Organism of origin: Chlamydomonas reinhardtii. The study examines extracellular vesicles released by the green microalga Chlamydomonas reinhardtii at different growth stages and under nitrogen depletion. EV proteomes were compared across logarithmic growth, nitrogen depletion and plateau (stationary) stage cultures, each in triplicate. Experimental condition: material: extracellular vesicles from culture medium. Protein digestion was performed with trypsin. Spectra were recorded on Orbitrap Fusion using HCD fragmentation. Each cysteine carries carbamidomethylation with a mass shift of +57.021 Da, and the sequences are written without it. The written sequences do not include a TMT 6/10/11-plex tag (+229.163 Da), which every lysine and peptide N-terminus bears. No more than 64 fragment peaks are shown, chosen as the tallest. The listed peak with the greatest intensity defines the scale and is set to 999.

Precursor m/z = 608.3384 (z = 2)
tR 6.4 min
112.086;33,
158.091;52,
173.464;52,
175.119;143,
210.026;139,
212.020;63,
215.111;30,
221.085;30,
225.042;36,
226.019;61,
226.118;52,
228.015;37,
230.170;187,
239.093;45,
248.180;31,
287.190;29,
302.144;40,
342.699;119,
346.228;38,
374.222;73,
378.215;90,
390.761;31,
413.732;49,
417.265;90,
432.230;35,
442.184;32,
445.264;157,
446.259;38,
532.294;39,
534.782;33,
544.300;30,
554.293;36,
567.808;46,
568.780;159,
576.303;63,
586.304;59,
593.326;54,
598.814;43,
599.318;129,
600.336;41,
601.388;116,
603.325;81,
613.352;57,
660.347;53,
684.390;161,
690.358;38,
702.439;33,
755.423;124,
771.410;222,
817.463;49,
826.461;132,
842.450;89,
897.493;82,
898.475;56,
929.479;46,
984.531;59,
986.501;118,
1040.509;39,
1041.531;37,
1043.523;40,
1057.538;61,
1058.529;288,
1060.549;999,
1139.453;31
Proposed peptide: GSAPAAAAASGR
Est. probability: 0.99
Mods: only the fixed ones | Precursor error: +4.3 ppm | Bonds covered: 10 of 11 | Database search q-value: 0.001 | Protein: Uncharacterized protein (CHLRE_14g610150v5, A0A2K3CXA2) | Location: 459-470 | Organism: Chlamydomonas reinhardtii | Observed mass: 1214.662 Da | Stretches of unproven order: P4-A5
Ions assigned:
112.086;33 [immonium R-NH3],
158.091;52 [y1-NH3],
173.464;52 [unknown],
175.119;143 [y1],
210.026;139 [unknown],
212.020;63 [unknown],
215.111;30 [y2-NH3],
221.085;30 [unknown],
225.042;36 [unknown],
226.019;61 [unknown],
226.118;52 [unknown],
228.015;37 [unknown],
230.170;187 [cleaved tag],
239.093;45 [unknown],
248.180;31 [unknown],
287.190;29 [b1],
302.144;40 [y3-NH3],
342.699;119 [unknown],
346.228;38 [a2],
374.222;73 [b2],
378.215;90 [unknown],
390.761;31 [unknown],
413.732;49 [unknown],
417.265;90 [a3],
432.230;35 [unknown],
442.184;32 [unknown],
445.264;157 [b3],
446.259;38 [unknown],
532.294;39 [y6],
534.782;33 [unknown],
544.300;30 [unknown],
554.293;36 [unknown],
567.808;46 [unknown],
568.780;159 [unknown],
576.303;63 [unknown],
586.304;59 [y7-NH3],
593.326;54 [unknown],
598.814;43 [unknown],
599.318;129 [unknown],
600.336;41 [unknown],
601.388;116 [unknown],
603.325;81 [y7],
613.352;57 [b5],
660.347;53 [unknown],
684.390;161 [b6],
690.358;38 [unknown],
702.439;33 [unknown],
755.423;124 [b7],
771.410;222 [y9],
817.463;49 [unknown],
826.461;132 [b8],
842.450;89 [y10],
897.493;82 [b9],
898.475;56 [unknown],
929.479;46 [y11],
984.531;59 [b10],
986.501;118 [unknown],
1040.509;39 [unknown],
1041.531;37 [unknown],
1043.523;40 [unknown],
1057.538;61 [unknown],
1058.529;288 [unknown],
1060.549;999 [unknown],
1139.453;31 [unknown]